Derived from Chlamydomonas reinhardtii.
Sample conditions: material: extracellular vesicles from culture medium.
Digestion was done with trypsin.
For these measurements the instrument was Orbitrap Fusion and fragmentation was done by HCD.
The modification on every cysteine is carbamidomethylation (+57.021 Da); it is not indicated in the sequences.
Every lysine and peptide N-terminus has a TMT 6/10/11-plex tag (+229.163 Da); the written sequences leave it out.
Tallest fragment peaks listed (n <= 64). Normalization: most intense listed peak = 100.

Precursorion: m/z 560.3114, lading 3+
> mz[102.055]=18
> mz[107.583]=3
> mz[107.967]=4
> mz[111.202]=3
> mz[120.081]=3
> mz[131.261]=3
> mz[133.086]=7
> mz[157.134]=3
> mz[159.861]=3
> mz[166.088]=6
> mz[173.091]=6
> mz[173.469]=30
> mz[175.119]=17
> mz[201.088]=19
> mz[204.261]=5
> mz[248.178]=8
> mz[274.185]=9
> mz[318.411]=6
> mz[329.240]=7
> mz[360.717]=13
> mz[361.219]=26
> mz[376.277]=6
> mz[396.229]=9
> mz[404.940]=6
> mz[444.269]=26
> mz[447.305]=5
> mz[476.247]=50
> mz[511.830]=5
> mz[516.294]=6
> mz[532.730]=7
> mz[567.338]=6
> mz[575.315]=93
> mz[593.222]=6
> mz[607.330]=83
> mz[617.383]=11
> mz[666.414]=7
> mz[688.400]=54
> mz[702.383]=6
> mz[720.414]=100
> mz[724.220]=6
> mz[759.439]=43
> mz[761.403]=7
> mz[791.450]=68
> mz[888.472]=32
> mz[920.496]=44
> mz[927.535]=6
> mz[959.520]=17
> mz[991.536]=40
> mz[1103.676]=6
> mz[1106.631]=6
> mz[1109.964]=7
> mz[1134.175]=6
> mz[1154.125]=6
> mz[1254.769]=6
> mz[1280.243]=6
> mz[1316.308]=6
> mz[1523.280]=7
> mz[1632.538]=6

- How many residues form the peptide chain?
  A total of 13 residues.

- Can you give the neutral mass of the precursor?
  From (m/z − 1.00728) × 3 we get 1677.912 Da.

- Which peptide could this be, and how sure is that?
  VDYLAEAIVDSVR
Confidence: 99%
Competing matches: none in contention

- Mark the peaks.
  102.055 E immonium | 173.091 internal AE-28 | 175.119 y1 | 201.088 internal AE | 274.185 y2 | 329.240 b1 | 361.219 y3 | 444.269 b2 | 476.247 y4 | 575.315 y5 | 607.330 b3 | 688.400 y6 | 720.414 b4 | 759.439 y7 | 791.450 b5 | 888.472 y8 | 920.496 b6 | 959.520 y9 | 991.536 b7

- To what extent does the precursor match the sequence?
  Taking 560.3120 as the calculated m/z, the error equals -1.0 ppm.

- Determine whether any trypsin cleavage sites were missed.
  It has none.

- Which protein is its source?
  Aspartate aminotransferase (CHLRE_02g097900v5, A8I263), residues 414 to 426.

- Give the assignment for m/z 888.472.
  m/z: 888.472 | Ion: y8 | Description: the last 8 residues (EAIVDSVR), charge 1+